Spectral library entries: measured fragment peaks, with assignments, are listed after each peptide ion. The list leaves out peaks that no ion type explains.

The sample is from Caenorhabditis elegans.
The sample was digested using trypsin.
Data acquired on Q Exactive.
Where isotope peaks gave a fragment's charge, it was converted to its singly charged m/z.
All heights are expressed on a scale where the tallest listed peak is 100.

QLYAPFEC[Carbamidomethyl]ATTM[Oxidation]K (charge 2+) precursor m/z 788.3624
  147.114/5 = y(1)
  214.155/48 = a(2)
  224.139/28 = b(2)-H2O
  242.150/25 = b(2)
  387.206/12 = b(3)-H2O
  388.186/28 = b(3)-NH3
  405.212/33 = b(3)
  432.247/6 = y(4)-CH4SO
  458.242/6 = b(4)-H2O
  476.248/8 = b(4)
  496.244/6 = y(4)
  856.348/6 = y(7)
  1036.477/63 = y(9)-CH4SO
  1100.482/100 = y(9)
  1171.519/7 = y(10)
  1270.579/14 = y(11)-CH4SO
  1334.577/12 = y(11)
Certainty: 99%